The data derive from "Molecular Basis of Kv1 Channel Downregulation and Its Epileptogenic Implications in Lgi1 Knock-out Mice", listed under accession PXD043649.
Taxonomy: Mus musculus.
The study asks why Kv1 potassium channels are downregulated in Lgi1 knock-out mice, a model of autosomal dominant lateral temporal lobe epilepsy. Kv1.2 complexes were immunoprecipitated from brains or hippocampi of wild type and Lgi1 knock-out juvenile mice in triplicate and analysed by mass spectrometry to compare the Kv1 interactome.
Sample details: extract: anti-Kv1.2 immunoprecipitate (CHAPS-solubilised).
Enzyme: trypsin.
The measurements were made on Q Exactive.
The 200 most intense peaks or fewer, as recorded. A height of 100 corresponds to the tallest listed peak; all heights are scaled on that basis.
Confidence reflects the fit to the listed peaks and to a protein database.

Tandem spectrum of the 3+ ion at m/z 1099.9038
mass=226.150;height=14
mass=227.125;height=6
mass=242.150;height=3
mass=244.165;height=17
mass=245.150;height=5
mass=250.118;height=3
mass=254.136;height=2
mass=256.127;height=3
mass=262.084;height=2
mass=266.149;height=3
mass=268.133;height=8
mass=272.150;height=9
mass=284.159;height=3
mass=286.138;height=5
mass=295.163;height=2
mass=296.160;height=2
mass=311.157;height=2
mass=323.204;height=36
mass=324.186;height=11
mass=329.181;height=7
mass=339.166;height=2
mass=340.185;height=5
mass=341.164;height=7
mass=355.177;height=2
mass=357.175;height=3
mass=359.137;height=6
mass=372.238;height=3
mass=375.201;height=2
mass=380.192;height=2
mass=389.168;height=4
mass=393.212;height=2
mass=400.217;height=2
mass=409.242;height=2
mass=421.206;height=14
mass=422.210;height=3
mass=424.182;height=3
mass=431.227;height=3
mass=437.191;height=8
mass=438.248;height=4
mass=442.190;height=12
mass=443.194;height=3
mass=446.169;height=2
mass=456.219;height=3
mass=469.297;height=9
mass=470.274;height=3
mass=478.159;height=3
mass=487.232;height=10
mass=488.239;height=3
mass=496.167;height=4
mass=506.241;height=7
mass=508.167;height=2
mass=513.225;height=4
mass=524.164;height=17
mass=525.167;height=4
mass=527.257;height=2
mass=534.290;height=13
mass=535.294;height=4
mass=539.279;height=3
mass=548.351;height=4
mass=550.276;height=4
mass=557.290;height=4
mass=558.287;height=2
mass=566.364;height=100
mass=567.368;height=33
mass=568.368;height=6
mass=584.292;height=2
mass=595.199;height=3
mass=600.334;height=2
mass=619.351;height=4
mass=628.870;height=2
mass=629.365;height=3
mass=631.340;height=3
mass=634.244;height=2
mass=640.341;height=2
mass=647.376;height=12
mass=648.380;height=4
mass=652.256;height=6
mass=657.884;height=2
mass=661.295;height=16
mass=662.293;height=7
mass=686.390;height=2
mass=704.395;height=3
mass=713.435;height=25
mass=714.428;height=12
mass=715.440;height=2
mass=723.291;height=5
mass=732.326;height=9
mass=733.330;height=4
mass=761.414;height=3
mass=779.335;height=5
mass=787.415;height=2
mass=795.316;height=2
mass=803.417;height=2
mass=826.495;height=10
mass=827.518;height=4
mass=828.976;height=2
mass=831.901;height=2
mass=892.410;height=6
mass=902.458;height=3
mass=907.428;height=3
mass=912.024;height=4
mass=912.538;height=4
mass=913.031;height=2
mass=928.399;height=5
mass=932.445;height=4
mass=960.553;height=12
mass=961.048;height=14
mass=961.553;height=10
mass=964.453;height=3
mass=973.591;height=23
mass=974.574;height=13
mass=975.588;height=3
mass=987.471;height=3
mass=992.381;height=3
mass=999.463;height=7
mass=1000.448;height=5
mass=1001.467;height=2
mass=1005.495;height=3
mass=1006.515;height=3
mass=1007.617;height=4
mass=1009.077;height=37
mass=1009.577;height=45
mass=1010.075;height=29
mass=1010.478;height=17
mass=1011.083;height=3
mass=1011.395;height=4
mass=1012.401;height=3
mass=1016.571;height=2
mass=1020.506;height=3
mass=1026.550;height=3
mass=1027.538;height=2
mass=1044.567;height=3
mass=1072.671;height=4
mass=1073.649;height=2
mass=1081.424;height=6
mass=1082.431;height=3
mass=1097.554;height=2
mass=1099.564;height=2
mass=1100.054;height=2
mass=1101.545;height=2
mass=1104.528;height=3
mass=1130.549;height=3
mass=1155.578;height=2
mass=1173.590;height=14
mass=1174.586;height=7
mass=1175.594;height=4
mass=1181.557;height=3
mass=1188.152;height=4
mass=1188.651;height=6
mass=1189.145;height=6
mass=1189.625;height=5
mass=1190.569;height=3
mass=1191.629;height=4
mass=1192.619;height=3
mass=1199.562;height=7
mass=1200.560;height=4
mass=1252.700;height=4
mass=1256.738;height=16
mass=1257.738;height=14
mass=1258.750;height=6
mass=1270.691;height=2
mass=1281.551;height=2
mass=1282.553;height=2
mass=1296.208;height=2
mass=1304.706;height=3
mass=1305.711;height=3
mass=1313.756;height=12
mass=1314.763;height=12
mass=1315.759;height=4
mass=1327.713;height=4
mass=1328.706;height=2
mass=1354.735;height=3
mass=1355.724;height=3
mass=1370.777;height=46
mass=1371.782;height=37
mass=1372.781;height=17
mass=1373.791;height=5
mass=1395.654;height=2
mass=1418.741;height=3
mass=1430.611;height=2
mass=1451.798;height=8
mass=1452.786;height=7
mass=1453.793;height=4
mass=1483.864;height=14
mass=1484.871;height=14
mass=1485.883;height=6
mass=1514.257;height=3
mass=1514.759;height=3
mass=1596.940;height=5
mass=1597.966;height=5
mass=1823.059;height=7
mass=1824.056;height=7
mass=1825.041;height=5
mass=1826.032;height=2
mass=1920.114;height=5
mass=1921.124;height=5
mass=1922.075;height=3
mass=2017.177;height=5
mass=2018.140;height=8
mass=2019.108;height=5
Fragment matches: 244.165 y2, 566.364 y5, 713.435 y6, 973.591 y8, 1256.738 y11, 628.870 y11++, 1313.756 y12, 1370.777 y13, 1483.864 y14, 1596.940 y15, 1823.059 y17, 912.024 y17++, 1920.114 y18, 960.553 y18++, 2017.177 y19, 1009.077 y19++, 1188.152 y22++, 557.290 b6, 795.316 b8, 1281.551 b12, 964.453 b18++, 539.279 b6-H2O, 1104.528 b22-H2O++, 256.127 int. APS, 266.149 int. PSV-H2O, 284.159 int. PSV, 286.138 int. PST, 323.204 int. PPK, 340.185 int. PEL, 357.175 int. APST, 359.137 int. PTC(+57.02), 421.206 int. PPPE, 431.227 int. PSVF, 470.274 int. FPPK, 487.232 int. KPTC(+57.02), 524.164 int. PSTC(+47.98)S, 534.290 int. PPPEL, 647.376 int. PPPELL, 652.256 int. PSTC(+47.98)SK, 422.210 int. PPPE iso1, 488.239 int. KPTC(+57.02) iso1, 525.167 int. PSTC(+47.98)S iso1, 535.294 int. PPPEL iso1, 567.368 y5 iso1, 568.368 y5 iso2, 648.380 int. PPPELL iso1, 961.048 y18++ iso1, 961.553 y18++ iso2, 1009.577 y19++ iso1, 1010.075 y19++ iso2, 1188.651 y22++ iso1, 1189.145 y22++ iso2, 1257.738 y11 iso1, 1258.750 y11 iso2, 1282.553 b12 iso1, 1314.763 y12 iso1, 1315.759 y12 iso2, 1371.782 y13 iso1, 1372.781 y13 iso2, 1373.791 y13 iso3, 1484.871 y14 iso1, 1485.883 y14 iso2, 1824.056 y17 iso1, 1921.124 y18 iso1
Peptide matches:
#1 TVAPSTC(+47.98)SKPTC(+57.02)PPPELLGGPSVFIFPPKPK | more likely than not, 65%
#2 something unlisted | less likely, 35%
Precursor neutral mass: 3296.690 Da